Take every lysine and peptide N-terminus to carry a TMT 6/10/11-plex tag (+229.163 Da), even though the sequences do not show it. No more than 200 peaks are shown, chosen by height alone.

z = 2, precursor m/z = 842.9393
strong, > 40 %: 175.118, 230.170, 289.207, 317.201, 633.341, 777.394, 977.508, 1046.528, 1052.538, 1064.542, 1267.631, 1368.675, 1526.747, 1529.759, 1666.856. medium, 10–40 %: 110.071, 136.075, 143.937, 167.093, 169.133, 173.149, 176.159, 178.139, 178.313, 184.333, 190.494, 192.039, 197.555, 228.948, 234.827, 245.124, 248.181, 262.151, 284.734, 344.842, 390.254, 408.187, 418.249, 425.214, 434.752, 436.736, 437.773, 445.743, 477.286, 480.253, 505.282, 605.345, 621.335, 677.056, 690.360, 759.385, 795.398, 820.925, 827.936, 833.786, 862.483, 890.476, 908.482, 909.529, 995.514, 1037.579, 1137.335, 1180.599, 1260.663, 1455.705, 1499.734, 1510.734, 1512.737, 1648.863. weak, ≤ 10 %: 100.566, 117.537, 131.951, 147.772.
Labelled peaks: 175.118 y1 +R, 262.151 y2 +S, 425.214 y3 +Y, 621.335 y5 +PV, 795.398 y7 +SS, 908.482 y8 +I, 995.514 y9 +S, 1052.538 y10 +G, 1180.599 y11 +Q, 1267.631 y12 +S, 1368.675 y13 +T, 317.201 b1 +S, 418.249 b2 +T, 505.282 b3 +S, 633.341 b4 +Q, 690.360 b5 +G, 777.394 b6 +S, 890.476 b7 +I, 977.508 b8 +S, 1064.542 b9 +S, 1260.663 b11 +PV, 245.124 y2-17, 408.187 y3-17, 445.743 y8-18^2+, 759.385 b6-18, 1046.528 b9-18, 289.207 a1, 390.254 a2, 477.286 a3, 605.345 a4, 862.483 a7, 136.075 imm Y, 230.170 cleaved tag
Interpretation: STSQGSISSPVYSR, 0.99
Monoisotopic mass: 1683.8631 Da | Explained intensity: 61% | Backbone bonds with an ion: 12 of 13 | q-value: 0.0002 | Species: Canis lupus

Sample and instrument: The sample is from Canis lupus familiaris. Recorded for this sample: strain: MDCK-II. Proteolytic enzyme: trypsin. The instrument in this experiment was Orbitrap Fusion Lumos.